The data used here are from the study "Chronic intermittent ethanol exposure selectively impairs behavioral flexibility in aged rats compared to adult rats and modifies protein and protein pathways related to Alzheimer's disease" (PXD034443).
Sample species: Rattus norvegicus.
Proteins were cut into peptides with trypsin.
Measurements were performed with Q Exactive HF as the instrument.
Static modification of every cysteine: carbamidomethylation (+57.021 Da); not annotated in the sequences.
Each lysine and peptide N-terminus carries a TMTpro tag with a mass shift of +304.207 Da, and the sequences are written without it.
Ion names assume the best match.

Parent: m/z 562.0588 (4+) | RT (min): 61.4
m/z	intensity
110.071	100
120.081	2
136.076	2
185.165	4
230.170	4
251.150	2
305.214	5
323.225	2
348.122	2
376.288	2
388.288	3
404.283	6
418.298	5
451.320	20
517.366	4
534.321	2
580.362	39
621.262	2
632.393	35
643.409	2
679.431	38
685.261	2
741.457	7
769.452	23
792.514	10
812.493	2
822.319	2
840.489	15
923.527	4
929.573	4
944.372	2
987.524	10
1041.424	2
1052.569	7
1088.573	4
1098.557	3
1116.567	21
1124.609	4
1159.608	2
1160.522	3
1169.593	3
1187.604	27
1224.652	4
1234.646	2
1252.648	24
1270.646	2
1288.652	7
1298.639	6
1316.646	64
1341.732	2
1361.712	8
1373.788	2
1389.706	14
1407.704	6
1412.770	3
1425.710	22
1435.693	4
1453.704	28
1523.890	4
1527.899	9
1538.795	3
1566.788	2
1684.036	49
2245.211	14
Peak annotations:
  451.320 y1 +K
  580.362 y2 +E
  679.431 y3 +V
  792.514 y4 +L
  929.573 y5 +H
  404.283 b1 +V
  517.366 b2 +L
  632.393 b3 +D
  769.452 b4 +H
  840.489 b5 +A
  987.524 b6 +M[Oxidation]
  1116.567 b7 +E
  1187.604 b8 +A
  1316.646 b9 +E
  1453.704 b10 +H
  1566.788 b11 +L
  1341.732 y9-CH4SO
  1412.770 y10-CH4SO
  923.527 b6-CH4SO
  1052.569 b7-CH4SO
  1098.557 b7-H2O
  1169.593 b8-H2O
  1252.648 b9-CH4SO
  1298.639 b9-H2O
  1389.706 b10-CH4SO
  1435.693 b10-H2O
  376.288 a1
  741.457 a4
  812.493 a5
  1088.573 a7
  1159.608 a8
  1288.652 a9
  1425.710 a10
  1538.795 a11
  2245.211 prec
  251.150 internal-HL
  348.122 internal-AM[Oxidation]E
  110.071 H immonium
  305.214 tag ion
What it could be:
* VLDHAM[Oxidation]EAEHLVEK [confident, 99%]
Modifications: oxidation on M6
Chemical formula: C86[13C]14H163N21[15N]4O30S
Calculated mass: 2244.2069 Da
Error: -0.4 ppm
Bonds covered: 13 of 13
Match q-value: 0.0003
Measured neutral mass: 2244.206 Da
Stretches of unproven order: none